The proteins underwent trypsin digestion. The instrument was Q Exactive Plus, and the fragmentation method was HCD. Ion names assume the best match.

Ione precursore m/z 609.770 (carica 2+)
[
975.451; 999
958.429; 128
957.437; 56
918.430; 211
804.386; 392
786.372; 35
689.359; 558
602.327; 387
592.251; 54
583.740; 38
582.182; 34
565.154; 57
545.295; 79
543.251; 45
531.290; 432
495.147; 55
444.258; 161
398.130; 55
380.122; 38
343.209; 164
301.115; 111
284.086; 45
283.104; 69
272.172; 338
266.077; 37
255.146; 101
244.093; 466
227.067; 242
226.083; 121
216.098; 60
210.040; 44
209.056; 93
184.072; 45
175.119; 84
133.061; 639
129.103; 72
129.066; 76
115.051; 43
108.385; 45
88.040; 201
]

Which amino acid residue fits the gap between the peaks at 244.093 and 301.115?
A residue mass of 57.021, that of glycine (G), matches the observed gap of 57.022.

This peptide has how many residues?
Its length is 12 residues.

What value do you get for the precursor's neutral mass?
A neutral mass of 1217.525 Da follows from (m/z − 1.00728) × 2.

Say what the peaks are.
175.119: y1
272.172: y2
343.209: y3
444.258: y4
531.290: y5
602.327: y6
689.359: y7
804.386: y8
918.430: y9
975.451: y10
244.093: b2
301.115: b3
255.146: y2-NH3
786.372: y8-H2O
957.437: y10-H2O
958.429: y10-NH3
543.251: y11-H2O²⁺
226.083: b2-H2O
227.067: b2-NH3
283.104: b3-H2O
284.086: b3-NH3
398.130: b4-NH3
88.040: a1
216.098: a2

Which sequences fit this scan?
DQGNDSASTAPR
How sure: 0.99
Lower-ranked matches: none found